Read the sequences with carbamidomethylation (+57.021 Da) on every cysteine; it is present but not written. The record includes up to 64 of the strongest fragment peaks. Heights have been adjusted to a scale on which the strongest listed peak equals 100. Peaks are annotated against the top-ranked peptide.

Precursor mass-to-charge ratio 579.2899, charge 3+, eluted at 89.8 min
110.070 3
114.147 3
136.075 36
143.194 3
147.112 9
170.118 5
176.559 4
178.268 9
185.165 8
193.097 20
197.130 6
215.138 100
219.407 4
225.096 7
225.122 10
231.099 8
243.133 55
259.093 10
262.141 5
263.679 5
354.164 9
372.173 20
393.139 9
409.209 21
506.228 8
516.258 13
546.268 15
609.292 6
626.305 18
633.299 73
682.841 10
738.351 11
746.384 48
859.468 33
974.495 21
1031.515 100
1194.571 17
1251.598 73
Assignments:
147.112 y1 +K
262.141 y2 +D
409.209 y3 +F
546.268 y4 +H
633.299 y5 +S
746.384 y6 +I
859.468 y7 +L
974.495 y8 +D
1031.515 y9 +G
516.258 y9^2
1194.571 y10 +Y
1251.598 y11 +G
626.305 y11^2
682.841 y12^2 +L
243.133 b2 +LE
372.173 b3 +E
738.351 y13-18^2
225.122 b2-18
354.164 b3-18
215.138 a2
231.099 int EE-28
259.093 int EE
393.139 int GYGD
110.070 imm(H)
136.075 imm(Y)
Ranking: {"LEELGYGDLISHFDK": "confident"}
Modifications: none | Formula: C79H118N18O26 | Explained intensity: 89% | Bond coverage: 13 of 14 | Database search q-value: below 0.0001 | From protein: Peptide methionine sulfoxide reductase MsrB (msrB, P65451) | Taxon: Staphylococcus aureus | Order not shown by the fragments: L1-E2

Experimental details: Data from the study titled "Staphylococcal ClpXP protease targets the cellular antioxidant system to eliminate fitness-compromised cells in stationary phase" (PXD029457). The sample under study is from Staphylococcus aureus. Protease: trypsin. Spectrometer: Orbitrap Fusion Lumos.